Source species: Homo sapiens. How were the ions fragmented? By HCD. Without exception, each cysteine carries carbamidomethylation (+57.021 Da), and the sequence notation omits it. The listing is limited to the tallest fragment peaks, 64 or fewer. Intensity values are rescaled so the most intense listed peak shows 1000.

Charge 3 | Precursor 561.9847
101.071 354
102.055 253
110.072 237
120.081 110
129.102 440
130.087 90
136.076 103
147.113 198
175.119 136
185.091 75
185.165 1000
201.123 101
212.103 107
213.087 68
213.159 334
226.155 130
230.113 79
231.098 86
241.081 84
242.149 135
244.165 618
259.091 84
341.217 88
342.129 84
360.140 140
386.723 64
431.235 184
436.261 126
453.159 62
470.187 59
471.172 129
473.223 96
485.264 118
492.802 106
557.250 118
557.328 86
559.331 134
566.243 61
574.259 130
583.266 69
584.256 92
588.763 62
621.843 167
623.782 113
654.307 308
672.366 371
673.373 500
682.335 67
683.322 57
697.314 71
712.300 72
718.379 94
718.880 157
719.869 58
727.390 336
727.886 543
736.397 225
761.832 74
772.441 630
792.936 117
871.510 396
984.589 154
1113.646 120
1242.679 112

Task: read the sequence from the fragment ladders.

The precursor, m/z 561.9847 with charge state 3+, has neutral mass 1682.932 Da.

y ladder from the C-terminus, baseline water + proton = 19.018:
y1 175.119: +156.101 = R
y3 431.235: +256.116 = possibly Q + Q
y4 559.331: +128.096 = K
y5 673.373: +114.042 = N
y6 772.441: +99.068 = V
y7 871.510: +99.069 = V
y8 984.589: +113.079 = L/I
y9 1113.646: +129.057 = E
y10 1242.679: +129.033 = E
Going from the last y ion to the whole peptide (MH+): 441.26 = a gap, left open

Reading from the N-terminal end, the b series starts at a proton (1.007):
b2 213.159: +212.152 = perhaps L/I + V (order unknown)
b3 341.217: +128.058 = Q

The complement of y 1242.679 lies 101.05 from b 341.217: T

What the steps support is <gap 212.152>QTEELVVNK<gap 256.116>R; they leave the rest open. Any L could be I.

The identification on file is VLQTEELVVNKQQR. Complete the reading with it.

The gap of 212.152 is VL, calculated 212.152.
The gap of 256.116 is QQ, calculated 256.117.
Total: 1682.932 Da calculated, 1682.932 Da from the precursor.

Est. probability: 99%
Fragment ions:
| m/z | ion |
|---|---|
| 101.071 | immonium Q |
| 102.055 | immonium E |
| 175.119 | y(1) |
| 185.165 | a(2) |
| 212.103 | int QT-18 |
| 213.087 | int TE-18 |
| 213.159 | b(2) |
| 230.113 | int QT |
| 231.098 | int TE |
| 241.081 | int EE-18 |
| 242.149 | int LQ |
| 259.091 | int EE |
| 341.217 | b(3) |
| 342.129 | int TEE-18 |
| 360.140 | int TEE |
| 386.723 | y(6)(2+) |
| 431.235 | y(3) |
| 436.261 | y(7)(2+) |
| 473.223 | int TEEL |
| 492.802 | y(8)(2+) |
| 557.328 | y(9)(2+) |
| 559.331 | y(4) |
| 621.843 | y(10)(2+) |
| 672.366 | y(11)(2+) |
| 673.373 | y(5) |
| 682.335 | b(6)-18 |
| 683.322 | b(6)-17 |
| 727.390 | y(12)-18(2+) |
| 727.886 | y(12)-17(2+) |
| 736.397 | y(12)(2+) |
| 772.441 | y(6) |
| 792.936 | y(13)(2+) |
| 871.510 | y(7) |
| 984.589 | y(8) |
| 1113.646 | y(9) |
| 1242.679 | y(10) |